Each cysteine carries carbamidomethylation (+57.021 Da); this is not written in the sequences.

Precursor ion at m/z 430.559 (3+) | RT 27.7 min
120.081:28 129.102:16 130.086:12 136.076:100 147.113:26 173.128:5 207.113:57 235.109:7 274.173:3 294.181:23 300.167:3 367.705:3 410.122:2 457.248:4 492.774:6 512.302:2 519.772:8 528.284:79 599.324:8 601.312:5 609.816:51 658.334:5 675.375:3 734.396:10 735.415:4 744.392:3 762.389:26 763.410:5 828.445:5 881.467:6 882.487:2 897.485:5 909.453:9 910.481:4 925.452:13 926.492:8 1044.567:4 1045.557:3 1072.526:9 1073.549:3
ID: AYARIGNSYFK
Confidence in the match: 0.99
PTMs: none | Elemental formula: C60H88N16O16 | Matched intensity: 72% | Protein's organism: Homo sapiens | Precursor neutral mass: 1288.655 Da | Order not shown by the fragments: A3-S8
Marked peaks: 147.113 y(1) +K, 294.181 y(2) +F, 457.248 y(3) +Y, 528.284 y(9) 2+, 609.816 y(10) 2+ +Y, 235.109 b(2) +AY, 129.102 y(1)-H2O, 130.086 y(1)-NH3, 519.772 y(9)-NH3 2+, 207.113 a(2), 120.081 immonium F, 136.076 immonium Y

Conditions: In terms of species, the sample is from Homo sapiens. enzyme=trypsin. Fragmented using HCD.